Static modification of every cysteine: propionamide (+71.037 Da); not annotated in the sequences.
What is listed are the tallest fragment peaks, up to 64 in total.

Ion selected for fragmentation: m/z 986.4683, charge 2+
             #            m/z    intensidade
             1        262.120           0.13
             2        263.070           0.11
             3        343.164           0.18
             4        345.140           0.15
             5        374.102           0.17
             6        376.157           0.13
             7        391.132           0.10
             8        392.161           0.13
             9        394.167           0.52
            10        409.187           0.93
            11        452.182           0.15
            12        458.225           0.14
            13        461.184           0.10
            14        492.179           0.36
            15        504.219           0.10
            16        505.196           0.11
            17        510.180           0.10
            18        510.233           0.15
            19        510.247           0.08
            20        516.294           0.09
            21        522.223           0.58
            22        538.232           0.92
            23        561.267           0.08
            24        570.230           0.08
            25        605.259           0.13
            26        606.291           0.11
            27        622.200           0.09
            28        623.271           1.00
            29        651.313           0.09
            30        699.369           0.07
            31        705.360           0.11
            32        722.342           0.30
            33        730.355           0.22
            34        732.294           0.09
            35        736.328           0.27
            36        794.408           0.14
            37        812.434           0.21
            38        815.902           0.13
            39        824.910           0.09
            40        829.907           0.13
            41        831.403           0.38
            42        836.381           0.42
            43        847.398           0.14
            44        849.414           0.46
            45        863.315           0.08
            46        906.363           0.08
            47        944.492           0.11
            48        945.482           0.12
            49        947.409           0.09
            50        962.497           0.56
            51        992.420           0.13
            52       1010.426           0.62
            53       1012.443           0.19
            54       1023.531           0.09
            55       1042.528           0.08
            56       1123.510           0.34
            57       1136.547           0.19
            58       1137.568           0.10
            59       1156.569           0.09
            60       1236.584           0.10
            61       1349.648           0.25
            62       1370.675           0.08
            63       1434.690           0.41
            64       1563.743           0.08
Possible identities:
* NFFEPTLLCNVTQDM[Oxidation]L | 0.99
Modified residues: oxidation on M15; Calculated mass: 1970.9118 Da; Error: +5.2 ppm; Explained intensity: 74%; Backbone bonds with an ion: 11 of 15; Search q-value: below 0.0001; Protein: Succinate-semialdehyde dehydrogenase, mitochondrial (ALDH5A1, P51649); Cleavage: one end was not made by the enzyme
Ions assigned: y_3 (394.17); y_4 (522.22); y_5 (623.27); y_6 (722.34); y_7 (836.38); y_8 (1010.43); y_9 (1123.51); y_10 (1236.58); y_12 (1434.69); y_13 (1563.74); b_2 (262.12); b_3 (409.19); b_4 (538.23); b_6 (736.33); b_7 (849.41); b_8 (962.50); b_9 (1136.55); b_11 (1349.65); y_3-18 (376.16); y_4-64 (458.23); y_4-18 (504.22); y_4-17 (505.20); y_5-18 (605.26); y_8-18 (992.42); b_3-17 (392.16); b_7-18 (831.40); b_8-18 (944.49); b_8-17 (945.48); a_4 (510.23); DM[Oxidation] internal (263.07); TQD internal (345.14); TQDM[Oxidation] internal (492.18)

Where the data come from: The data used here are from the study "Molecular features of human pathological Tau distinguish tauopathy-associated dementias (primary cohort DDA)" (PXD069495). Origin (species): Homo sapiens. Sample conditions: material: cerebral cortex; clinical group: chronic traumatic encephalopathy; extract: sarkosyl-insoluble fraction. Protease: trypsin. Which instrument? timsTOF Pro.